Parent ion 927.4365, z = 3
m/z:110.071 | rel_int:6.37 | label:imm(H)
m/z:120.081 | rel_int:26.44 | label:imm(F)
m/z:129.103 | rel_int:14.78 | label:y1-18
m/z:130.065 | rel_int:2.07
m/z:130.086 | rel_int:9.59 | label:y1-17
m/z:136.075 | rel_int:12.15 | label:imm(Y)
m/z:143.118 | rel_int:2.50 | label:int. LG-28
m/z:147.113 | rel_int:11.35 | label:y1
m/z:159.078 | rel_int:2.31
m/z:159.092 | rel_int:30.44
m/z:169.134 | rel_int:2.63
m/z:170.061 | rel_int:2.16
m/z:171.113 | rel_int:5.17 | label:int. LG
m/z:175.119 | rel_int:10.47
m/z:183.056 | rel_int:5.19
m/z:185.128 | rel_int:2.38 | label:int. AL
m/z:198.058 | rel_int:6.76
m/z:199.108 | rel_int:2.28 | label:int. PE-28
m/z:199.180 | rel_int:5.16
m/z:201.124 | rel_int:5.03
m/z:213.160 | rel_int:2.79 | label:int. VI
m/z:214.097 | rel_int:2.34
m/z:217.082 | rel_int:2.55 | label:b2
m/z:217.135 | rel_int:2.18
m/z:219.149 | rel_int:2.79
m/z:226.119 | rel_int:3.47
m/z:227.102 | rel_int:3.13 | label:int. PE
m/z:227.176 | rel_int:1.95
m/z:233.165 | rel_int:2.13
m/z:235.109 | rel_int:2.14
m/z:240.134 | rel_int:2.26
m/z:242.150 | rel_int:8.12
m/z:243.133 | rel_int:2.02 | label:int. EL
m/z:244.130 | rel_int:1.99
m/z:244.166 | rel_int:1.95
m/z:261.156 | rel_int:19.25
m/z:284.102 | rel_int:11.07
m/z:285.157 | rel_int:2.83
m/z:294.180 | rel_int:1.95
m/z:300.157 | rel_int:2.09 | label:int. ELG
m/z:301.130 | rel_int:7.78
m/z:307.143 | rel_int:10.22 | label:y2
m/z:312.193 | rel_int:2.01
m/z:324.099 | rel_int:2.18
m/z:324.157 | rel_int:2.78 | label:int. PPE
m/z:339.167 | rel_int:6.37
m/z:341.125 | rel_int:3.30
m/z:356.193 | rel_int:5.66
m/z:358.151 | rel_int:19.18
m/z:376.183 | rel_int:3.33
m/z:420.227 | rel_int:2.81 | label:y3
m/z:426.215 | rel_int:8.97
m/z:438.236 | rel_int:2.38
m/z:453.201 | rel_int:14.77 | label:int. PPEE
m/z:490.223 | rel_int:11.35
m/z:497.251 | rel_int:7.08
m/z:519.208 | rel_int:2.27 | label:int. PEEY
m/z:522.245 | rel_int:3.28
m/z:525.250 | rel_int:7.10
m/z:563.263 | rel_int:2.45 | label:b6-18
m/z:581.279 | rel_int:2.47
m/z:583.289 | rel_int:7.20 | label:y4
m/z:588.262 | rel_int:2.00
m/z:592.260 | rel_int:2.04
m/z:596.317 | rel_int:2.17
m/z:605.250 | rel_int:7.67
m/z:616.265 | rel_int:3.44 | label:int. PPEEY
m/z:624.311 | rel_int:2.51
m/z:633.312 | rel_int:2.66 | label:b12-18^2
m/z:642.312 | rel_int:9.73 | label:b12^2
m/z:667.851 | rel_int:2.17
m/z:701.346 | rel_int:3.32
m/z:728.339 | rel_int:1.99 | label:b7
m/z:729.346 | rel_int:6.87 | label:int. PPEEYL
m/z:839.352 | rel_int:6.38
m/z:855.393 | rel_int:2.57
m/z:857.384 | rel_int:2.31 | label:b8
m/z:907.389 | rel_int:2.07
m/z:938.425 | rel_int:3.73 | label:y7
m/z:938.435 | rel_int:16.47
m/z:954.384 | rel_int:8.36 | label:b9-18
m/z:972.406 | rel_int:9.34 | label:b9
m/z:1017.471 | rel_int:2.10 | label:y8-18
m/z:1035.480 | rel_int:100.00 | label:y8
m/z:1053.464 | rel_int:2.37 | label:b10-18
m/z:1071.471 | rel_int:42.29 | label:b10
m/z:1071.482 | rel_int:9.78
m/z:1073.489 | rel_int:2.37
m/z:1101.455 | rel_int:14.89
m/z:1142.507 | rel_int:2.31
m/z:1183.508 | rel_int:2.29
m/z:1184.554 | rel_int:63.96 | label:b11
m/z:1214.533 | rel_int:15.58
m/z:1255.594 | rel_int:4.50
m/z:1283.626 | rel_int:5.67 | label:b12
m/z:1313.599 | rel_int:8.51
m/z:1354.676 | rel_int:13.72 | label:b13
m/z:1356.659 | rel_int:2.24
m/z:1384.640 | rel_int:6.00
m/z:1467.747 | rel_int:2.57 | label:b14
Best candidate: SELGGHFEDVIVALM[+15.9949]MPPEEYLC[+57.0215]K
Reliability: 60%
Lower-ranked matches: SELGGHFEDVIVALMM[+15.9949]PPEEYLC[+57.0215]K 40%
Neutral mass: 2779.288 Da

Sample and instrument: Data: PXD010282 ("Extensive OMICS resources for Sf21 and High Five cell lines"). Organisms in this study: Spodoptera frugiperda and Trichoplusia ni. The sample: strain: Sf21; material: cells; extract: tryptic peptides, high pH reversed-phase prefractionated; method: MaxQuant Andromeda peak list, HCD FTMS. The peptides result from digestion with trypsin. Multiply charged fragments may be listed at their singly charged m/z, since the data were charge-deconvoluted.